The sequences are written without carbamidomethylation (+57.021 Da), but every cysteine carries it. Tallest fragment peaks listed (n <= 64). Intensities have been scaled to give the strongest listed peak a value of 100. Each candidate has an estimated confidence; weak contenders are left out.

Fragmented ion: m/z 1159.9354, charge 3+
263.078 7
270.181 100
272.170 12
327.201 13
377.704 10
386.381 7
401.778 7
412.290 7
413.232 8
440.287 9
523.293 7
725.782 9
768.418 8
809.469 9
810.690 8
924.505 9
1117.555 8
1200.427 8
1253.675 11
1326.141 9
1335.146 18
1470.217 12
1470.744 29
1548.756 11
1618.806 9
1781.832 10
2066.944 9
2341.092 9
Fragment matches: b3 (270.181); int. IGVG (327.201); a5 (412.290); b5 (440.287); y6 (768.418); y8 (924.505); y11 (1253.675); y24-H2O++ (1326.141); y24++ (1335.146); y27++ (1470.217); y14 (1618.806); y15 (1781.832)
Match: VAVIGVGNVGATFVQGVQYYSDSKNGVGLWHQK [very likely]
Mods: none
Calculated mass: 3476.7841 Da
Error: +0.1 ppm
Matched intensity: 58%
Backbone bonds with an ion: 9 of 32
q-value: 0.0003
Order not shown by the fragments: V1-V3, I4-G5, G7-V9, G10-Q18, Y20-D22, S23-N25, G26-V27, G28-K33

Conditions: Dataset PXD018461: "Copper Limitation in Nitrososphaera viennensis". Organism: Nitrososphaera viennensis EN76. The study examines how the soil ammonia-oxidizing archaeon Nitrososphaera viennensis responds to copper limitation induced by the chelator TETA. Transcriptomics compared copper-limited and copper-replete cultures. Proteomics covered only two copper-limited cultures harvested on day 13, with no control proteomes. Conditions of this sample: strain: EN76; material: cells; treatment: copper limitation (TETA chelator); time: 13 days; extract: TRIzol protein extract. Enzyme: trypsin. The peptides were measured on Q Exactive Plus. Note that fragments of known charge are reported as if singly charged.